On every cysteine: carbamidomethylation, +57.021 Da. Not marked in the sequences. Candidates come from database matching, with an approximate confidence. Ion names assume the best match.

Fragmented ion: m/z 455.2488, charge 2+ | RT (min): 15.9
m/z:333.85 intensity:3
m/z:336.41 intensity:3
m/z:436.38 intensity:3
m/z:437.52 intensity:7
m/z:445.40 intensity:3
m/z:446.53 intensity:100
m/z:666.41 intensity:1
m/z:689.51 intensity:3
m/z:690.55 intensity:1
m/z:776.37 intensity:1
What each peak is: y6++ (333.85), parent-H2O++ (446.53), y6 (666.41)
Sequence: QDHGALIR
Confidence: 60%

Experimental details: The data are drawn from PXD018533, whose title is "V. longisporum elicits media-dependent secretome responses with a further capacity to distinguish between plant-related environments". Sample from Verticillium longisporum. Conditions of this sample: strain: Vl43; material: culture supernatant (exoproteome); medium: simulated xylem medium; time: 4 days in test medium after 4 days pre-culture. Proteins were proteolysed with trypsin. The peptide ions were fragmented by CID; the mass spectrometer was LTQ Orbitrap Velos. Fragment tolerance: 0.5 m/z.